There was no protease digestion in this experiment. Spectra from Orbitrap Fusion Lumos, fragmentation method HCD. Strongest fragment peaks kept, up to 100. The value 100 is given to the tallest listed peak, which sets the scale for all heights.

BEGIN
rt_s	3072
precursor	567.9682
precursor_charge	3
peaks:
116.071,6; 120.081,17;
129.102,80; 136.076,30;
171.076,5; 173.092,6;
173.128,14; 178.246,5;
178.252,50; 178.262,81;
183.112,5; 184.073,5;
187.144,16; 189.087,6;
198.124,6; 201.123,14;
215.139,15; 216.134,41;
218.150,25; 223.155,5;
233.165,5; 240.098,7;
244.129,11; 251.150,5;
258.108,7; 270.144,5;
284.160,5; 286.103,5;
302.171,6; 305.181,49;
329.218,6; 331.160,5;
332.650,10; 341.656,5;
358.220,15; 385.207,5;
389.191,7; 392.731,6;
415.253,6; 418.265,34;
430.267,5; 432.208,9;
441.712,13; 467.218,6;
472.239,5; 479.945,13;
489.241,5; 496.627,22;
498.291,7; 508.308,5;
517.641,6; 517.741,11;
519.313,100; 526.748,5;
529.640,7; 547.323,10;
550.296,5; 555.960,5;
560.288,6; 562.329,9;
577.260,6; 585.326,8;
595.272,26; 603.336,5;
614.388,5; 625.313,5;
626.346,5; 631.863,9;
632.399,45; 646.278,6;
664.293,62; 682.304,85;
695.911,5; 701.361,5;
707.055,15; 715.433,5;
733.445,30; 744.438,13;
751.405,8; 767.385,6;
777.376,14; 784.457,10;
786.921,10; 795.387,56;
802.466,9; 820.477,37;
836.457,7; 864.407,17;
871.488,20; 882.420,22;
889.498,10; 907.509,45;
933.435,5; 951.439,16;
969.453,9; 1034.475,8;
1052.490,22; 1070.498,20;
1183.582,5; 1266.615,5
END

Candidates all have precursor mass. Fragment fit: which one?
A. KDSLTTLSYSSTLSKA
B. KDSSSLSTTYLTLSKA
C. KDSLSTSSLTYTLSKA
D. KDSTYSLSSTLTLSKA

It's D: KDSTYSLSSTLTLSKA. Count of matched b and y ions: 8 for A, 9 for B, 7 for C and 20 for D.

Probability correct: 99%
Assignments: 136.076 (Y immonium) | 171.076 (internal ST-H2O) | 187.144 (internal TL-CO) | 189.087 (internal ST) | 201.123 (y2-NH3) | 215.139 (internal TL) | 216.134 (a2) | 218.150 (y2) | 244.129 (b2) | 284.160 (internal STL-H2O) | 302.171 (internal STL) | 305.181 (y3) | 329.218 (internal LSK) | 331.160 (b3) | 332.650 (b6-H2O++) | 341.656 (b6++) | 358.220 (y7-H2O++) | 389.191 (b7-H2O++) | 415.253 (internal LTLS) | 418.265 (y4) | 430.267 (internal TLSK) | 432.208 (b4) | 441.712 (b8++) | 519.313 (y5) | 526.748 (b10-H2O++) | 577.260 (b5-H2O) | 595.272 (b5) | 614.388 (y6-H2O) | 632.399 (y6) | 664.293 (b6-H2O) | 682.304 (b6) | 715.433 (y7-H2O) | 733.445 (y7) | 777.376 (b7-H2O) | 795.387 (b7) | 802.466 (y8-H2O) | 820.477 (y8) | 864.407 (b8-H2O) | 882.420 (b8) | 889.498 (y9-H2O) | 907.509 (y9) | 951.439 (b9-H2O) | 969.453 (b9) | 1052.490 (b10-H2O) | 1070.498 (b10) | 1183.582 (b11) | 1266.615 (b12-H2O)